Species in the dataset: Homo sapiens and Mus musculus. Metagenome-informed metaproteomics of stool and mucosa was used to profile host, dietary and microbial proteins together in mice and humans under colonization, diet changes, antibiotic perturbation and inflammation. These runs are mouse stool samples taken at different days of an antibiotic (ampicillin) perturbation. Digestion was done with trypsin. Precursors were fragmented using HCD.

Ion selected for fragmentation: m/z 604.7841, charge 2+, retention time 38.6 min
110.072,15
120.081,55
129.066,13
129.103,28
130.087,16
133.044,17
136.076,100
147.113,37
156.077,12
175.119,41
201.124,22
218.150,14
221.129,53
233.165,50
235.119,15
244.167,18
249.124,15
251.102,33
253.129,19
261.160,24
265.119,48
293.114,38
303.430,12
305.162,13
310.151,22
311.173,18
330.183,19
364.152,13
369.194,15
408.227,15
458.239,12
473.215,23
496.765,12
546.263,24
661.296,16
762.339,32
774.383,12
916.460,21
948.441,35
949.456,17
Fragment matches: 110.072 [imm H] | 136.076 [imm Y] | 156.077 [y1] | 235.119 [y2-H2O] | 253.129 [y2] | 265.119 [a2] | 293.114 [b2] | 310.151 [y3] | 364.152 [b3] | 473.215 [y4] | 774.383 [y7] | 916.460 [y9]
Rank 1: YEAASTIYGPH
Confidence: medium, 75%
Close rivals: YEAASTLYGPH [very low, 20%]
Mass alone cannot separate the I and L versions.